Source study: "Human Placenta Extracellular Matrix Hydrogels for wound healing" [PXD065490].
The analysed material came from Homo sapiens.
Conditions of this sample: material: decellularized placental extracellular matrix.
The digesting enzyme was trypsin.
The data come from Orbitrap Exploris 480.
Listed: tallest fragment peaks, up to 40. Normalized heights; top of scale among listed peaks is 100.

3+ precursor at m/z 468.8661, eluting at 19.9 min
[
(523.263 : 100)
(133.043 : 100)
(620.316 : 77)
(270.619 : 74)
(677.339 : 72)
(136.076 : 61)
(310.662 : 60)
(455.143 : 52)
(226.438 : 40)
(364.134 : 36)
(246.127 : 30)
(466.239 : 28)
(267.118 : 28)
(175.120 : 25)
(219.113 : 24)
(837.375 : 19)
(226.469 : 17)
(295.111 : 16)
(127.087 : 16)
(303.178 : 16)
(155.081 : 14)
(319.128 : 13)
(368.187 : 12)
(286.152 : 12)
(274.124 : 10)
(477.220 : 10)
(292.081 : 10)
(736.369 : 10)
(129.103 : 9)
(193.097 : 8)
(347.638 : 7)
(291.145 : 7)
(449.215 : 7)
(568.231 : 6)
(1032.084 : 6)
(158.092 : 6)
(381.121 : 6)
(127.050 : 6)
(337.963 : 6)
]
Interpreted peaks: 175.120 [y1 +R]; 303.178 [y2 +Q]; 466.239 [y3 +Y]; 523.263 [y4 +G]; 620.316 [y5 +P]; 310.662 [y5²⁺]; 677.339 [y6 +G]; 837.375 [y7 +C[Carbamidomethyl]]; 295.111 [b2 +YM]; 455.143 [b3 +C[Carbamidomethyl]]; 568.231 [b4 +I]; 158.092 [y1-NH3]; 286.152 [y2-NH3]; 449.215 [y3-NH3]; 267.118 [a2]; 127.087 [internal-GP-CO]; 155.081 [internal-GP]; 246.127 [internal-C[Carbamidomethyl]I-CO]; 274.124 [internal-C[Carbamidomethyl]I]; 292.081 [internal-MC[Carbamidomethyl]]; 133.043 [imm C(cam)]; 136.076 [imm Y]
Best candidate: YMC[Carbamidomethyl]IC[Carbamidomethyl]GPGYQR [near certain, 99%]
Modified residues: carbamidomethylation on C3 and carbamidomethylation on C5
Theoretical neutral mass: 1403.5784 Da
Explained intensity: 73%
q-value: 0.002
Protein's organism: Homo sapiens
Neutral mass: 1403.576 Da
Specificity: one end was not made by the enzyme